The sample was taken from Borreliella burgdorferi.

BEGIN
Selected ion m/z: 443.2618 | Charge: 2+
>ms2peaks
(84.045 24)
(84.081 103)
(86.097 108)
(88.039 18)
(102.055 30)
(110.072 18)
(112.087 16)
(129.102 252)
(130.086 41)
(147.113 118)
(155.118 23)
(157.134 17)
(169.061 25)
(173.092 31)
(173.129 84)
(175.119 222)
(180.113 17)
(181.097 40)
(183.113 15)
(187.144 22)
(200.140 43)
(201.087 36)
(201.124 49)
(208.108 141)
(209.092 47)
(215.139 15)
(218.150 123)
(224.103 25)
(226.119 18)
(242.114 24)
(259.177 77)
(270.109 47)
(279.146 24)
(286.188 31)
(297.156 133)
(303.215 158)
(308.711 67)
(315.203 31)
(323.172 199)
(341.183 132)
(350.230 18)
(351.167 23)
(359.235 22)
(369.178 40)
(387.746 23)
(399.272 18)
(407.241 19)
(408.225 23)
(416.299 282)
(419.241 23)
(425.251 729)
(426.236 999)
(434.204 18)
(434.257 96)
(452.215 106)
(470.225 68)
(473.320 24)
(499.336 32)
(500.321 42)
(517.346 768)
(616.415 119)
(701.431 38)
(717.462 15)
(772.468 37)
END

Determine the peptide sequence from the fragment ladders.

The precursor, m/z 443.2618 with charge state 2+, has neutral mass 884.509 Da.

y ions in order from the C-terminus, measured from water plus a proton (19.018):
y1 175.119: +156.101 = R
y2 303.215: +128.096 = K
y3 416.299: +113.084 = L/I
y4 517.346: +101.047 = T
y5 616.415: +99.069 = V
y6 717.462: +101.047 = T
Gap between the last y ion and the whole peptide (MH+): 168.05 = an unresolved gap

Series: b; read from: N-terminus; start: a proton (1.007):
b ion 169.061: +168.054 = an unresolved gap
b ion 270.109: +101.048 = T
b ion 369.178: +99.069 = V
b ion 470.225: +101.047 = T
(MH+ - H2O) less the final b ion: 397.28 = an unresolved gap

The steps fix <168.054>TVTLKR, where a mass stands for residues that they leave open. Any L could be I.

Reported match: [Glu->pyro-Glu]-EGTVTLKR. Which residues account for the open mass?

The gap of 168.054 is [Glu->pyro-Glu]-EG, calculated 168.053.
Its calculated mass is 884.508 Da, and the precursor gives 884.509.

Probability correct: 99%
Fragment assignments: 84.045 -> a_1, 84.081 -> immonium K-NH3, 86.097 -> immonium L/I, 102.055 -> immonium E, 112.087 -> immonium R-NH3, 169.061 -> b_2, 175.119 -> y_1, 242.114 -> a_3, 259.177 -> y_4^2, 270.109 -> b_3, 286.188 -> y_2-NH3, 303.215 -> y_2, 308.711 -> y_5^2, 341.183 -> a_4, 350.230 -> y_6-H2O^2, 351.167 -> b_4-H2O, 359.235 -> y_6^2, 369.178 -> b_4, 387.746 -> y_7^2, 399.272 -> y_3-NH3, 416.299 -> y_3, 434.257 -> precursor-H2O^2, 452.215 -> b_5-H2O, 470.225 -> b_5, 499.336 -> y_4-H2O, 500.321 -> y_4-NH3, 517.346 -> y_4, 616.415 -> y_5, 717.462 -> y_6